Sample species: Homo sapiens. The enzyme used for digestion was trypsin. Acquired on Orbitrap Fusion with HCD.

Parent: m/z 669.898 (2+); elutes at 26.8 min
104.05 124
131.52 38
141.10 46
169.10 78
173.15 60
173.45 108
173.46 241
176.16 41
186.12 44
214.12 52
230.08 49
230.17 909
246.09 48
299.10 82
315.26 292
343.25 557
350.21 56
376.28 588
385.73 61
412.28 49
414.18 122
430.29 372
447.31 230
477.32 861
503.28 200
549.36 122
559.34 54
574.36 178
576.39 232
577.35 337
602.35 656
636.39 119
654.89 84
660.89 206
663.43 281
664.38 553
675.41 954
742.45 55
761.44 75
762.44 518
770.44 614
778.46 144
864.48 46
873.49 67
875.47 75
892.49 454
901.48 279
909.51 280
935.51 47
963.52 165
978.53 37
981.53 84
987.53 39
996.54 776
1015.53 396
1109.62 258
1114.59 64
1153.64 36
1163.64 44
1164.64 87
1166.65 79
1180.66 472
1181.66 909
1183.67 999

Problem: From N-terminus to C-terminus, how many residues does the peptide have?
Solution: It contains 8 residues.

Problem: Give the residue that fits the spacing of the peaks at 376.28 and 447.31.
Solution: Observed difference: 71.03. Matching residue: alanine (A). Residue mass: 71.04.

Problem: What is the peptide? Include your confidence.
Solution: [TMT6plex]-LSFSPMAK[TMT6plex], near certain, 99%

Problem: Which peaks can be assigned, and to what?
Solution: 675.41: y_4, 230.17: tag ion, 996.54: y_7, 376.28: y_1, 343.25: b_1, 664.38: b_4, 762.44: y_5, 430.29: b_2, 577.35: b_3, 315.26: a_1, 909.51: y_6, 447.31: y_2, 660.89: precursor-18(2+), 963.52: b_7, 104.05: immonium M, 549.36: a_3, 636.39: a_4, 761.44: b_5, 559.34: b_3-18, 412.28: b_2-18, 978.53: y_7-18
Likely interfering peptide: [TMT6plex]-LC[Carbamidomethyl]VPAMNVNDSVTK[TMT6plex], 3+, precursor 669.37. Ions: 477.32: y_2, 503.28: b_2, 576.39: y_3, 602.35: b_3, 770.44: b_5, 778.46: y_5, 892.49: y_6, 901.48: b_6, 1015.53: b_7, 1114.59: b_8